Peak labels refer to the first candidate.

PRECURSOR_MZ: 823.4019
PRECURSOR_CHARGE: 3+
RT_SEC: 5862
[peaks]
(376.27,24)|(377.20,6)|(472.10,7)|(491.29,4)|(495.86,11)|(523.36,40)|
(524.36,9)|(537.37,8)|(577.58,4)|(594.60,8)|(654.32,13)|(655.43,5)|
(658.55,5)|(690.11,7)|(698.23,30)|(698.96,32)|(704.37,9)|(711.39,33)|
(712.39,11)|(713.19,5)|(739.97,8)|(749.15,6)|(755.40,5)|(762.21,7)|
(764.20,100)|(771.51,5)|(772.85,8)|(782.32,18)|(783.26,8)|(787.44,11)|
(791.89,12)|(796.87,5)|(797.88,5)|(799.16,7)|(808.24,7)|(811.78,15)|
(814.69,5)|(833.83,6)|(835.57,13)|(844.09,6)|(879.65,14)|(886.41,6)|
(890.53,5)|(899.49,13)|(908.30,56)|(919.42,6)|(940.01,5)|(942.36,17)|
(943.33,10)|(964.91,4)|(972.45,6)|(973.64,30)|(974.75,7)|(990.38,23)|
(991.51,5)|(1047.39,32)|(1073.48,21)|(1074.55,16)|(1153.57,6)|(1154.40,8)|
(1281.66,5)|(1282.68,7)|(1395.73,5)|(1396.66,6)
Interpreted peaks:
376.27 → y1 +K(tmt)
523.36 → y2 +F
654.32 → y3 +M
711.39 → y4 +G
782.32 → y5 +A
942.36 → y6 +C(cam)
1073.48 → y7 +M
537.37 → y7 2+
739.97 → y10 2+ +YQN
704.37 → b4
919.42 → b6 +SQ
495.86 → b7 2+ +A
1153.57 → b8 +Y
1281.66 → b9 +Q
1395.73 → b10 +N
698.23 → b10 2+
764.20 → b11 2+ +M
844.09 → b12 2+ +C(cam)
879.65 → b13 2+ +A
908.30 → b14 2+ +G
973.64 → b15 2+ +M
1047.39 → b16 2+ +F
972.45 → b7-H2O
377.20 → y1 M+1
524.36 → y2 M+1
655.43 → y3 M+1
712.39 → y4 M+1
783.26 → y5 M+1
943.33 → y6 M+1
1074.55 → y7 M+1
Peptide call: (tmt)-EITMSQAYQNMC(cam)AGMFK(tmt) (99%)
Modified residues: a TMT 6/10/11-plex tag on the N-terminus, carbamidomethylation on C12 and a TMT 6/10/11-plex tag on K17
Formula: C100[13C]8H172N24[15N]2O31S4
Precursor error: +2.6 ppm
Bonds covered: 12 of 16
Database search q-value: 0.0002
Organism: Mus musculus
Neutral mass: 2467.184 Da

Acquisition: In terms of species, the sample is from Mus musculus. Recorded for this sample: material: liver; strain: Collaborative Cross inbred strains (mixed); mixed: 10 Collaborative Cross mice of both sexes plus pooled reference channel. The digestion used trypsin. Mass spectrometer: Orbitrap Fusion Lumos. Fragmentation method: CID. Fragment tolerance: 0.5 m/z.